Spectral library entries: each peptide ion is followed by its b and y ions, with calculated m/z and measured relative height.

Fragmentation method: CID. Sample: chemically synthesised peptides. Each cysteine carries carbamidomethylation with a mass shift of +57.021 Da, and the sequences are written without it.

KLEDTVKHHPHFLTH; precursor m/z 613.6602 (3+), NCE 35
#1 (242.186, 4) b2
#2 (243.632, 1) b4^2
#3 (257.124, 9) y2
#4 (327.672, 2) y5^2
#5 (370.208, 4) y3
#6 (371.229, 6) b3
#7 (376.198, 18) y6^2
#8 (444.727, 20) y7^2
#9 (476.267, 1) b8^2
#10 (486.256, 17) b4
#11 (513.257, 27) y8^2
#12 (517.277, 11) y4
#13 (544.796, 83) b9^2
#14 (577.304, 7) y9^2
#15 (587.304, 14) b5
#16 (593.322, 25) b10^2
#17 (626.839, 4) y10^2
#18 (654.336, 11) y5
#19 (661.852, 8) b11^2
#20 (677.362, 32) y11^2
#21 (686.372, 10) b6
#22 (734.876, 31) y12^2
#23 (751.389, 72) y6
#24 (791.928, 28) b13^2
#25 (799.397, 62) y13^2
#26 (814.467, 12) b7
#27 (842.452, 97) b14^2
#28 (855.939, 100) y14^2
#29 (888.448, 8) y7
#30 (951.526, 4) b8
#31 (1025.506, 5) y8
#32 (1088.585, 8) b9

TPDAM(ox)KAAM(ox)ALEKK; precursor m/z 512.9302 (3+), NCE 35
#1 (147.113, 2) y1
#2 (199.108, 10) b2
#3 (275.208, 24) y2
#4 (314.135, 7) b3
#5 (366.173, 2) b7^2
#6 (368.207, 3) y6^2
#7 (385.172, 5) b4
#8 (401.692, 3) b8^2
#9 (404.250, 5) y3
#10 (439.244, 5) y8^2
#11 (475.210, 5) b9^2
#12 (503.292, 14) y9^2
#13 (517.334, 2) y4
#14 (532.207, 3) b5
#15 (567.270, 10) b11^2
#16 (576.809, 12) y10^2
#17 (588.372, 9) y5
#18 (612.328, 19) y11^2
#19 (631.791, 38) b12^2
#20 (660.302, 12) b6
#21 (669.841, 100) y12^2
#22 (695.839, 24) b13^2
#23 (718.368, 28) y13^2
#24 (731.339, 3) b7
#25 (735.407, 5) y6
#26 (802.376, 2) b8
#27 (806.444, 3) y7
#28 (877.481, 2) y8
#29 (949.412, 2) b9
#30 (1133.533, 2) b11
#31 (1262.576, 3) b12

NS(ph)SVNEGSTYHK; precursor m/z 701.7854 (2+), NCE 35
#1 (282.049, 2) b2
#2 (284.172, 3) y2
#3 (447.235, 3) y3
#4 (468.149, 3) b4
#5 (517.749, 2) y9^2
#6 (548.283, 5) y4
#7 (561.265, 20) y10^2
#8 (582.192, 2) b5
#9 (628.733, 4) b11^2
#10 (635.315, 24) y5
#11 (644.764, 100) y11^2
#12 (692.336, 20) y6
#13 (821.379, 7) y7
#14 (935.422, 15) y8
#15 (1034.490, 4) y9
#16 (1121.522, 3) y10
#17 (1256.458, 4) b11

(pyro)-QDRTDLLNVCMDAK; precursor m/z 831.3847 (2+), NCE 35
#1 (333.177, 9) y3
#2 (383.167, 2) b3
#3 (413.209, 1) b7^2
#4 (419.183, 1) y7^2
#5 (464.217, 12) y4
#6 (470.230, 2) b8^2
#7 (484.215, 3) b4
#8 (519.764, 4) b9^2
#9 (532.267, 2) y9^2
#10 (589.781, 1) y10^2
#11 (599.242, 70) b5
#12 (624.248, 36) y5
#13 (640.305, 2) y11^2
#14 (665.300, 1) b11^2
#15 (712.326, 29) b6
#16 (718.355, 34) y12^2
#17 (722.813, 2) b12^2
#18 (723.316, 16) y6
#19 (758.332, 4) b13^2
#20 (775.869, 2) y13^2
#21 (825.410, 13) b7
#22 (837.359, 3) y7
#23 (939.453, 36) b8
#24 (950.443, 15) y8
#25 (1038.521, 55) b9
#26 (1063.527, 47) y9
#27 (1178.554, 5) y10
#28 (1198.552, 20) b10
#29 (1279.602, 5) y11
#30 (1329.593, 14) b11
#31 (1444.620, 100) b12
#32 (1515.657, 25) b13

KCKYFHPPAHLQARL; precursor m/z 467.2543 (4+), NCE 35
#1 (244.153, 2) y4^2
#2 (289.133, 1) b2
#3 (300.695, 13) y5^2
#4 (334.866, 30) y9^3
#5 (359.240, 12) y3
#6 (369.224, 5) y6^2
#7 (380.553, 7) y10^3
#8 (404.743, 1) y7^2
#9 (417.228, 6) b3
#10 (422.878, 10) b10^3
#11 (429.575, 2) y11^3
#12 (432.713, 25) b6^2
#13 (453.269, 11) y8^2
#14 (481.239, 2) b7^2
#15 (483.930, 2) y12^3
#16 (487.299, 20) y4
#17 (501.796, 83) y9^2
#18 (526.628, 11) y13^3
#19 (565.284, 8) b9^2
#20 (570.325, 5) y10^2
#21 (578.972, 2) b14^3
#22 (580.291, 100) b4
#23 (600.383, 11) y5
#24 (633.814, 35) b10^2
#25 (643.859, 2) y11^2
#26 (690.356, 2) b11^2
#27 (725.391, 7) y12^2
#28 (727.360, 1) b5
#29 (737.442, 7) y6
#30 (864.419, 5) b6
#31 (905.532, 2) y8
#32 (1002.584, 2) y9